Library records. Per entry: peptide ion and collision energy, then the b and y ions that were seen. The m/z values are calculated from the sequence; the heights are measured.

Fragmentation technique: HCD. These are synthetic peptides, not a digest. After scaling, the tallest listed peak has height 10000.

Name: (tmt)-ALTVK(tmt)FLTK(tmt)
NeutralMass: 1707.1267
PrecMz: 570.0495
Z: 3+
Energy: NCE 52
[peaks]
301.207 10000 = b1
376.276 3601 = y1
414.291 6299 = b2
477.323 3799 = y2
486.336 1500 = b5++
515.339 7002 = b3
547.871 200 = y5++
559.871 400 = b6++
590.407 1899 = y3
614.407 2200 = b4
616.413 200 = b7++
737.476 1600 = y4

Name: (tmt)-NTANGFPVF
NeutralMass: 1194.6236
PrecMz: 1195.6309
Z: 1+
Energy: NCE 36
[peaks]
265.155 300 = y2
344.213 3601 = b1
362.207 800 = y3
445.261 4299 = b2
516.298 3301 = b3
630.341 6602 = b4
687.362 10000 = b5
834.431 3401 = b6
931.484 300 = b7
1030.552 100 = b8

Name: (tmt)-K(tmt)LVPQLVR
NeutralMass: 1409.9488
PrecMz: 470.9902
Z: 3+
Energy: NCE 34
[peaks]
175.119 4199 = y1
274.187 200 = y2
294.218 1899 = b1++
306.695 700 = y5++
350.760 4900 = b2++
387.271 200 = y3
400.294 10000 = b3++
448.820 200 = b4++
512.850 4900 = b5++
515.330 200 = y4
569.392 2700 = b6++
587.428 100 = b1
612.383 3301 = y5
618.926 800 = b7++
700.512 100 = b2
711.451 300 = y6
799.581 300 = b3
824.535 300 = y7

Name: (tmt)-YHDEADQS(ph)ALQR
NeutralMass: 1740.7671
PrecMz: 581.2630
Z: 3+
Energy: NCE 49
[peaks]
175.119 7998 = y1
265.650 7300 = b2++
303.178 1899 = y2
323.163 8799 = b3++
387.685 2000 = b4++
393.234 10000 = b1
416.262 1300 = y3
423.203 400 = b5++
487.299 1600 = y4
530.292 3101 = b2
645.319 2400 = b3
774.362 500 = b4

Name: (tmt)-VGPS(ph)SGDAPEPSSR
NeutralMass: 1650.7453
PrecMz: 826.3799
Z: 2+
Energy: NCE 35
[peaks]
175.119 1801 = y1
262.151 200 = y2
329.239 4700 = b1
386.260 2600 = b2
446.236 6099 = y4
672.331 1600 = y6
743.368 10000 = y7
909.392 900 = b7
915.417 300 = y9
980.429 300 = b8
1002.449 1300 = y10

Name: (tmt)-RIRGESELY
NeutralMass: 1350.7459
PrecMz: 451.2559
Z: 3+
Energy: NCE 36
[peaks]
182.081 3401 = y1
295.165 200 = y2
328.232 300 = b3++
356.743 200 = b4++
386.271 300 = b1
421.264 1400 = b5++
464.780 1700 = b6++
529.301 10000 = b7++
585.843 500 = b8++
928.553 200 = b6
1057.595 200 = b7

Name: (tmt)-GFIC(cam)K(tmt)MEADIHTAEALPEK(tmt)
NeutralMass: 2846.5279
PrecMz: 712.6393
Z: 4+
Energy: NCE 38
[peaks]
301.689 1500 = y3++
358.231 100 = y4++
376.276 2300 = y1
434.260 200 = b2
505.318 1200 = y2
532.820 500 = b5++
547.344 200 = b3
587.646 1500 = b11+++
598.340 400 = b6++
602.371 10000 = y3
621.328 1700 = b12+++
645.007 500 = b13+++
662.862 600 = b7++
688.022 1801 = b14+++
698.380 300 = b8++
707.375 200 = b4
711.701 1000 = b15+++
715.455 1200 = y4
755.894 9399 = b9++
786.492 800 = y5
812.436 3201 = b10++
880.965 400 = b11++
915.535 500 = y6
931.489 100 = b12++
986.572 400 = y7
1031.529 200 = b14++
1087.620 200 = y8

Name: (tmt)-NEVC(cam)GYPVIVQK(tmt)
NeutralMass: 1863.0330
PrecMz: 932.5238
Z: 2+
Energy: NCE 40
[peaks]
344.213 4099 = b1
376.276 6602 = y1
473.256 10000 = b2
504.334 4399 = y2
572.324 4299 = b3
603.403 3999 = y3
716.487 2100 = y4
732.355 3201 = b4
789.376 6602 = b5
815.555 300 = y5
912.608 3501 = y6
952.440 6499 = b6
1049.492 600 = b7
1075.671 200 = y7
1132.693 400 = y8
1148.561 1899 = b8
1261.645 800 = b9
1292.723 300 = y9
1360.713 200 = b10

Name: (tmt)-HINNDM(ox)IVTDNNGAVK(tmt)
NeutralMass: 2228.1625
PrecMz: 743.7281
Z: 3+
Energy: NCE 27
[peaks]
376.276 3845 = y1
412.217 1923 = b5++
475.344 3845 = y2
480.313 385 = b2
485.734 10000 = b6++
542.276 5386 = b7++
546.381 1538 = y3
591.811 1923 = b8++
603.403 3845 = y4
642.334 769 = b9++
699.848 769 = b10++
708.399 385 = b4
717.446 1154 = y5
756.869 769 = b11++
813.891 769 = b12++
823.426 769 = b5
831.489 1154 = y6
842.402 769 = b13++
877.920 385 = b14++
946.516 1154 = y7
970.461 1154 = b6
1047.563 2307 = y8
1083.545 1154 = b7
1146.632 385 = y9
1182.614 1154 = b8

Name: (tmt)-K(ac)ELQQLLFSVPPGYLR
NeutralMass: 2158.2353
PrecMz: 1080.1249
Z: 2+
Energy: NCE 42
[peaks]
175.119 4199 = y1
288.203 700 = y2
400.276 7500 = b1
451.266 400 = y3
508.288 600 = y4
518.285 200 = y9++
529.318 10000 = b2
605.341 1600 = y5
702.393 7900 = y6
770.461 4399 = b4
801.462 1100 = y7
888.494 1100 = y8
898.520 4700 = b5
1011.604 2500 = b6
1035.562 1200 = y9
1124.688 1100 = b7
1148.646 1100 = y10
1261.730 700 = y11
1271.756 400 = b8
1358.788 100 = b9
1389.789 500 = y12
1517.848 500 = y13
1630.932 500 = y14
1759.974 200 = y15